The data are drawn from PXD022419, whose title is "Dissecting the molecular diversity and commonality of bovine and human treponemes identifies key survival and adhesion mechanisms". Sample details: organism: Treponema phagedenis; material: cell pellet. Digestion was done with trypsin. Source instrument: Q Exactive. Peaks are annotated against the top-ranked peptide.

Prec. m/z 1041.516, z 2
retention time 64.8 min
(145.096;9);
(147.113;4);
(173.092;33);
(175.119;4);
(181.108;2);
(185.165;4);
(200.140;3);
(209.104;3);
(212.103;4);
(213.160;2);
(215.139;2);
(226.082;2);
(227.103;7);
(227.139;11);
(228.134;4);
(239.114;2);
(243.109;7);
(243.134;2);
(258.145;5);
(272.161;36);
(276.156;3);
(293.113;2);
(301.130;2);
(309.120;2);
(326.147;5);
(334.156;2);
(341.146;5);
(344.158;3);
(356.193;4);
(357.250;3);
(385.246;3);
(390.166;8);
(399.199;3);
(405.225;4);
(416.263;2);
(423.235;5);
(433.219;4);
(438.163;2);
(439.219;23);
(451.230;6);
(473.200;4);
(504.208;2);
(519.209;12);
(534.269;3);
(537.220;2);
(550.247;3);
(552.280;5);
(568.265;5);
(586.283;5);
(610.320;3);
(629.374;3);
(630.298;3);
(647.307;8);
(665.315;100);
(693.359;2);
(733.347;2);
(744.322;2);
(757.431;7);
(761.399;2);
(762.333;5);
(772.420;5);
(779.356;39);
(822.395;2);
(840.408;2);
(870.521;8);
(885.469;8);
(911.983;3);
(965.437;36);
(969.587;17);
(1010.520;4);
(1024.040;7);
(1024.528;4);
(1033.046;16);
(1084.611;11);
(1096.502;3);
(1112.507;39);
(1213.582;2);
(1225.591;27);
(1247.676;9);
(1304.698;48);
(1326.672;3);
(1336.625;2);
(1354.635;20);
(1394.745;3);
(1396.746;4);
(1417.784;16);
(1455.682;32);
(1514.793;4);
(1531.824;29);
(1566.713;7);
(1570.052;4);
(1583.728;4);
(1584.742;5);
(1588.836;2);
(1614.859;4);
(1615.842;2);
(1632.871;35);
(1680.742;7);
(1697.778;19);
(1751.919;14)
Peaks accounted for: [(147.113, "y1"), (276.156, "y2"), (439.219, "y3"), (568.265, "y4"), (665.315, "y5"), (779.356, "y6"), (965.437, "y7"), (1112.507, "y8"), (1225.591, "y9"), (1354.635, "y10"), (1455.682, "y11"), (1583.728, "y12"), (1697.778, "y13"), (173.092, "b2"), (272.161, "b3"), (385.246, "b4"), (258.145, "y2-H2O"), (550.247, "y4-H2O"), (647.307, "y5-H2O"), (762.333, "y6-NH3"), (1336.625, "y10-H2O"), (1566.713, "y12-NH3"), (1680.742, "y13-NH3"), (610.320, "b6-NH3"), (840.408, "b8-NH3"), (145.096, "a2"), (357.250, "a4"), (185.165, "internal VI-CO"), (200.140, "internal IN-CO"), (212.103, "internal NP"), (213.160, "internal VI"), (227.103, "internal PE"), (228.134, "internal IN"), (243.109, "internal NQ"), (293.113, "internal EY"), (301.130, "internal WN"), (326.147, "internal NQT-H2O"), (334.156, "internal FW"), (341.146, "internal NPE"), (344.158, "internal NQT"), (356.193, "internal INQ"), (390.166, "internal PEY"), (473.200, "internal NQTE"), (504.208, "internal NPEY"), (519.209, "internal PEYE"), (1584.742, "y12 M+1")]
Candidates:
1. TAVINQTELFWNPEYEK (0.99)
Formula: C96H140N22O30
Calculated mass: 2081.0106 Da
Share of listed intensity explained: 61%
Bonds covered: 15 of 16
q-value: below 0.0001
Source protein: tRNA N6-adenosine threonylcarbamoyltransferase (tsaD, A0A0B7GW34)
Residues: 217-233
Measured neutral mass: 2081.017 Da
Likely also present: ELAHTNLGYDVLQNVLQR (2+, m/z 1042.05): y1 175.119, b2 243.134, y3 416.263, b4 451.230, b5 552.280, y5 629.374, y6 757.431, y7 870.521, y8 969.587, y9 1084.611, b11 1213.582, y10 1247.676, y11 1304.698, b12 1326.672, y12 1417.784, y13 1531.824, y14 1632.871